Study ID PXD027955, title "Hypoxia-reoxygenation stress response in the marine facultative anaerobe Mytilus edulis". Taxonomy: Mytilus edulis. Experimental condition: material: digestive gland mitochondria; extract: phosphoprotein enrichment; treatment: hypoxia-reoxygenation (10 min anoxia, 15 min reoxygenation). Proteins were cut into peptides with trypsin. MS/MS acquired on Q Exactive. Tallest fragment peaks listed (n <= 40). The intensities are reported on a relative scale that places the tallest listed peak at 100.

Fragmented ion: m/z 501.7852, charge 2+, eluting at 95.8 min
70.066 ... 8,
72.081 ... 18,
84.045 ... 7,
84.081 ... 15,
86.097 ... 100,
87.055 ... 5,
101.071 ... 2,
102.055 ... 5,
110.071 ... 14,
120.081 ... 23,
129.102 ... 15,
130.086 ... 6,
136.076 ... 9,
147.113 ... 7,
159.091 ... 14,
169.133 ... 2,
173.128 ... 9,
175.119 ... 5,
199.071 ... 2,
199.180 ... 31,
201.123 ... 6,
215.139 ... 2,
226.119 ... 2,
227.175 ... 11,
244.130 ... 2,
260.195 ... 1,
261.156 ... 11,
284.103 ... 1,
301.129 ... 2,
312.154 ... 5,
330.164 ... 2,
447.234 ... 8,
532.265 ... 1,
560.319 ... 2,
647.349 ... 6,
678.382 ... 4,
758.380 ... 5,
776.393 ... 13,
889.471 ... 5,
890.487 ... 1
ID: LLESLWNK
Estimated confidence: very strong
Mods: none
Formula: C47H75N11O13
Error: +1.3 ppm
Share of listed intensity explained: 75%
Backbone bonds with an ion: 7 of 7
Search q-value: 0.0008
Protein match: COP9 signalosome complex subunit 5 (MEDL_62249, A0A8S3V759)
Peak labels:
84.05,imm(E-18)
84.08,imm(K-17)
86.10,imm(L/I)
87.06,imm(N)
102.06,imm(E)
129.10,y1-18
130.09,y1-17
147.11,y1
159.09,imm(W)
173.13,internal SL-28
199.18,a2
201.12,internal SL
227.18,b2
244.13,y2-17
261.16,y2
301.13,internal WN
312.15,internal LES-18
330.16,internal LES
447.23,y3
560.32,y4
647.35,y5
758.38,y6-18
776.39,y6
889.47,y7